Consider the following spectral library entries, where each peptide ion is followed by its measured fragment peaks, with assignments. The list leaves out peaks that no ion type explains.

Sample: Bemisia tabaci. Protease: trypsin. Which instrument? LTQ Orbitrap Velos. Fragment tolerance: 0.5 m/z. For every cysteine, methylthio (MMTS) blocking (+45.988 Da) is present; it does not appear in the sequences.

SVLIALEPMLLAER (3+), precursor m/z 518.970
159.10; 4 <a2+> | 187.04; 5 <b2+> | 415.52; 100 <y7++> |
479.74; 26 <y8++> | 484.43; 14 <b5+> | 488.27; 33 <y4+> |
489.46; 7 <y4+ isotope> | 534.47; 11 <b10++> | 571.80; 21 <y10++> |
579.37; 11 <b6-H2O+> | 590.79; 22 <b11++> | 597.37; 19 <b6+> |
598.48; 6 <b6+ isotope> | 601.36; 20 <y5+> | 602.49; 4 <y5+ isotope> |
628.26; 12 <y11++> | 685.05; 54 <y12++> | 708.43; 12 <b7-H2O+> |
709.51; 4 <b7-H2O+ isotope> | 726.41; 22 <b7+> | 727.55; 5 <b7+ isotope> |
732.44; 4 <y6+> | 829.38; 28 <y7+> | 830.57; 6 <y7+ isotope> |
954.47; 11 <b9+> | 955.45; 3 <b9+ isotope> | 1067.59; 6 <b10+>
Confidence: almost certain